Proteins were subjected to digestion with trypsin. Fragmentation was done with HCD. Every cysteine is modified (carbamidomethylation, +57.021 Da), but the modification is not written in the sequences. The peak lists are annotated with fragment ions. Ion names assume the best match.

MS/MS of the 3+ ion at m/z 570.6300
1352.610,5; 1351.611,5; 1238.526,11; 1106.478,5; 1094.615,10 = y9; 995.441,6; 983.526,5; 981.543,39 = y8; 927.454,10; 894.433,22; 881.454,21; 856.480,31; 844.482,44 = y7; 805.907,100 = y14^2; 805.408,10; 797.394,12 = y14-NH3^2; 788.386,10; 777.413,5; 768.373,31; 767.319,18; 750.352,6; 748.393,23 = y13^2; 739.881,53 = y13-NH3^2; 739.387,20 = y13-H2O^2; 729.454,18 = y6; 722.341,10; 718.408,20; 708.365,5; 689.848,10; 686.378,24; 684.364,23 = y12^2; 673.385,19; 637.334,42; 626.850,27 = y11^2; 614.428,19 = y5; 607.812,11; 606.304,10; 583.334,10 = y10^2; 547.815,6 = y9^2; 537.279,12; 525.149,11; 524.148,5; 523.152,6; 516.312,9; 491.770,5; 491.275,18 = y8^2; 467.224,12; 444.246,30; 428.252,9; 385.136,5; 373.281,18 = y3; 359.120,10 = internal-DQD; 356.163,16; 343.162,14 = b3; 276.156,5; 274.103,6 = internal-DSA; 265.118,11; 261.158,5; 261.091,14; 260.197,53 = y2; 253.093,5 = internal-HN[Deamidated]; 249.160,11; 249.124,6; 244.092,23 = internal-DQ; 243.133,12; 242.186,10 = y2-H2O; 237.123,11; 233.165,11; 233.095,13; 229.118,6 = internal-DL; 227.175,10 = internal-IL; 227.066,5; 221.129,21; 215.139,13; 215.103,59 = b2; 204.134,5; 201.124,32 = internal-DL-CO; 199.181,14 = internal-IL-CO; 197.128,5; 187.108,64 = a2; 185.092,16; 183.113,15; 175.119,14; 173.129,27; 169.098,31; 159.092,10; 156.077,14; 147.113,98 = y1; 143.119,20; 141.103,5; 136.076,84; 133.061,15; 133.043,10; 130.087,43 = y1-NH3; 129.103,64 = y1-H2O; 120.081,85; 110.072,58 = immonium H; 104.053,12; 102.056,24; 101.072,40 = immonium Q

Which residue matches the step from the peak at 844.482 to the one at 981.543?
The gap amounts to 137.061; the matching residue is histidine (H) at residue mass 137.059.

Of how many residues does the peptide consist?
The peptide is 15 residues long.

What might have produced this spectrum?
VDQDSALHN[Deamidated]DLQILK
Conf.: firm, 99%
Other contenders: n/a

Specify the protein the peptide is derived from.
Ubiquitin-conjugating enzyme E2 Q1 (UBE2Q1, Q7Z7E8), residues 293 to 307.

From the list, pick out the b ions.
b2 and b3.

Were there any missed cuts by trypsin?
The peptide contains none.